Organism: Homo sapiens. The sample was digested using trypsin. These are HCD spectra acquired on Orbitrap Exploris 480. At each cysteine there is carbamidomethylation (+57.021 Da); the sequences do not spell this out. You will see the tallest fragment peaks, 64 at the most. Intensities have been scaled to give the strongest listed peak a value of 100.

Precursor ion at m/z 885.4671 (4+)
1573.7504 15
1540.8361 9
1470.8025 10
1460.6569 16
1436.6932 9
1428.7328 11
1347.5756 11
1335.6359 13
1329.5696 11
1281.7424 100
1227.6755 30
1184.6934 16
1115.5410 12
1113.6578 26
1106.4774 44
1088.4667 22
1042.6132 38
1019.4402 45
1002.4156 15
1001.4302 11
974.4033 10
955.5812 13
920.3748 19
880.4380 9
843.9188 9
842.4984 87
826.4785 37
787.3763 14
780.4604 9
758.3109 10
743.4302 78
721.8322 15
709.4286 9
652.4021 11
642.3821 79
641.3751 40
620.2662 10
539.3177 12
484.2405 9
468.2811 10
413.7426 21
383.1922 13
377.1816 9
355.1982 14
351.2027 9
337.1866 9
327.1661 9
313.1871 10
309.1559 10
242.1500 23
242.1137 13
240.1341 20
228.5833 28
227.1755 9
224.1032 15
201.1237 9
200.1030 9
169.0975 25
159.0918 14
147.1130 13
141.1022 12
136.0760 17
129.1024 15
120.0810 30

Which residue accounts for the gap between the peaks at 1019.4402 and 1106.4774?
Here the gap is 87.0372, a match for serine (S) with its residue mass of 87.0320.

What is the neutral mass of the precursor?
3537.839 Da, found by subtracting 1.00728 from the m/z and multiplying the difference by 4.

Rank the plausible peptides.
1. ASFANEDGQVSPGSLLLAGAIAGMPAASLVTPADVIK | 0.99

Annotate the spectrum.
120.0810 immonium F, 129.1024 y(1)-H2O, 141.1022 internal PA-CO, 147.1130 y(1), 169.0975 internal PA, 200.1030 internal AGA, 201.1237 internal SL, 224.1032 internal SPG-H2O, 227.1755 internal LL, 240.1341 internal PAA, 242.1137 internal SPG, 242.1500 internal LAG, 313.1871 internal LAGA, 327.1661 internal PAAS, 355.1982 internal PGSL, 377.1816 b(4), 383.1922 internal PADV, 468.2811 internal PGSLL, 539.3177 internal PAASLV, 620.2662 b(6), 641.3751 y(13)^2, 642.3821 y(6), 743.4302 y(7), 842.4984 y(8), 920.3748 b(9), 955.5812 y(9), 1001.4302 b(10)-H2O, 1002.4156 b(10)-NH3, 1019.4402 b(10), 1042.6132 y(10), 1088.4667 b(11)-H2O, 1106.4774 b(11), 1113.6578 y(11), 1184.6934 y(12), 1281.7424 y(13), 1329.5696 b(14)-H2O, 1347.5756 b(14), 1460.6569 b(15), 1540.8361 y(16), 1573.7504 b(16)

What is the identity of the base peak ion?
At m/z 1281.7424 the ion is y(13), which denotes the last 13 residues (PAASLVTPADVIK), charge 1+.

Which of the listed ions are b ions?
b4, b6, b9, b10, b11, b14, b15 and b16.